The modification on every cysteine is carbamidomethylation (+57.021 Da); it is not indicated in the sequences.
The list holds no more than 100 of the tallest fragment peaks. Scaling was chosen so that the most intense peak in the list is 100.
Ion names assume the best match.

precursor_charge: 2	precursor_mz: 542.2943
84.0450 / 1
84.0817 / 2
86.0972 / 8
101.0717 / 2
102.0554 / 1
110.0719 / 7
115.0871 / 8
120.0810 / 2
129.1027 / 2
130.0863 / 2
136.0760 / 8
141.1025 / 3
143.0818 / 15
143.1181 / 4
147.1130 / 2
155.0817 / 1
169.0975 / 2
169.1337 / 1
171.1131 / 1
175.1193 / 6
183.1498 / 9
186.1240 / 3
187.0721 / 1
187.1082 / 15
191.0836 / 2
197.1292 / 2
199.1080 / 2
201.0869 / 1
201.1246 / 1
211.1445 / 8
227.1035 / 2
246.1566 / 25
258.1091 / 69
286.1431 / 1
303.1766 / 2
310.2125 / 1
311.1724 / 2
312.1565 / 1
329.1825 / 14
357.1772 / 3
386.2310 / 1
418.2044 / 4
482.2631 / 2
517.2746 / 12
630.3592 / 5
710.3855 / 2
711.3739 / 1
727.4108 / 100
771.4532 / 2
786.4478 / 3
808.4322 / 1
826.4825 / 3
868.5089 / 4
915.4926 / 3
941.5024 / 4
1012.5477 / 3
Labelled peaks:
- 175.12: y1 +R
- 246.16: y2 +A
- 418.20: y4 +GD
- 517.27: y5 +V
- 630.36: y6 +I
- 727.41: y7 +P
- 826.48: y8 +V
- 941.50: y9 +D
- 1012.55: y10 +A
- 143.08: b2 +AA
- 258.11: b3 +D
- 357.18: b4 +V
- 710.39: y7-NH3
- 115.09: a2
- 329.18: a4
- 169.13: VP-CO internal
- 183.15: PI-CO internal
- 187.07: AD internal
- 197.13: VP internal
- 211.14: PI internal
- 286.14: ADV internal
- 310.21: VPI internal
- 312.16: DVP internal
- 482.26: PIVGD internal
- 86.10: imm(L/I)
Sequences that fit:
- AADVPIVGDAR [99%]
Modifications: none
Elemental formula: C46H78N14O16
Mass error: +1.9 ppm
Share of listed intensity explained: 78%
Cleavages seen: 9 of 10
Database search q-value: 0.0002
Neutral mass: 1082.574 Da
Residues whose order the peaks leave open: G8-D9

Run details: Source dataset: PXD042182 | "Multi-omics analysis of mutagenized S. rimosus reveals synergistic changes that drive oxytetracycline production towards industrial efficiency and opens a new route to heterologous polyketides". The sample originates from Streptomyces rimosus subsp. rimosus. Experimental condition: material: cells. Enzymatic digestion was performed using trypsin. These spectra were measured on Q Exactive HF. Fragments with a clear isotope pattern were recalculated as singly charged ions.